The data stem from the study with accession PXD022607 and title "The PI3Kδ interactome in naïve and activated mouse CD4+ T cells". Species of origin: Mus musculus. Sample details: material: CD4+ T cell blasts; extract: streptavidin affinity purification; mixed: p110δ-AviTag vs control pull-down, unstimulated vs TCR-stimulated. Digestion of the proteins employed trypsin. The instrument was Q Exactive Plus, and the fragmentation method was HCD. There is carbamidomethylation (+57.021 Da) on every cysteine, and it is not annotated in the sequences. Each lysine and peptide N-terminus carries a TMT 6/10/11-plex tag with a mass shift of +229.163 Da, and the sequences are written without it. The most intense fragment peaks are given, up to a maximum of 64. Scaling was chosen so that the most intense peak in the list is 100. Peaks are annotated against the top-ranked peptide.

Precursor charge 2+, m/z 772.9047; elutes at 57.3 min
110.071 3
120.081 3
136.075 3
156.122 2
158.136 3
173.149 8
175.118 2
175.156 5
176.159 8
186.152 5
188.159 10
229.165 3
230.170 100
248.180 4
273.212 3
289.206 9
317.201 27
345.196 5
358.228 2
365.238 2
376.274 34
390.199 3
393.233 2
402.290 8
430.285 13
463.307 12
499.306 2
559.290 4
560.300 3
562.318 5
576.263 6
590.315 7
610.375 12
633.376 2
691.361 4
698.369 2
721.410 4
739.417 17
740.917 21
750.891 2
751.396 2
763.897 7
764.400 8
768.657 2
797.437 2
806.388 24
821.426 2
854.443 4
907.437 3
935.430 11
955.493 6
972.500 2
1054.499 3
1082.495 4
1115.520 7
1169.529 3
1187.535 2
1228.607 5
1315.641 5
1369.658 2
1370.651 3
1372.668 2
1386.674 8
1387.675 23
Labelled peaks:
ion	m/z
y1	376.274
y2	463.307
y3	610.375
y4	739.417
y5	854.443
y6	955.493
y7	1115.520
y8	1228.607
b1	317.201
b2	430.285
b3	590.315
b4	691.361
b5	806.388
b6	935.430
b7	1082.495
b8	1169.529
y4-H2O	721.410
a1	289.206
a2	402.290
a3	562.318
a6	907.437
a7	1054.499
precursor-H2O++	763.897
immonium F	120.081
tag ion	230.170
precursor-H2O++ 13C	764.400
Best match: SLCTDEFSK
How sure: 99%
Molecular formula: C61[13C]8H111N13[15N]2O22S
Bonds covered: 8 of 8
From protein: Nucleolar and spindle-associated protein 1 (Nusap1, Q9ERH4)
Precursor neutral mass: 1543.795 Da
Residues whose order the peaks leave open: none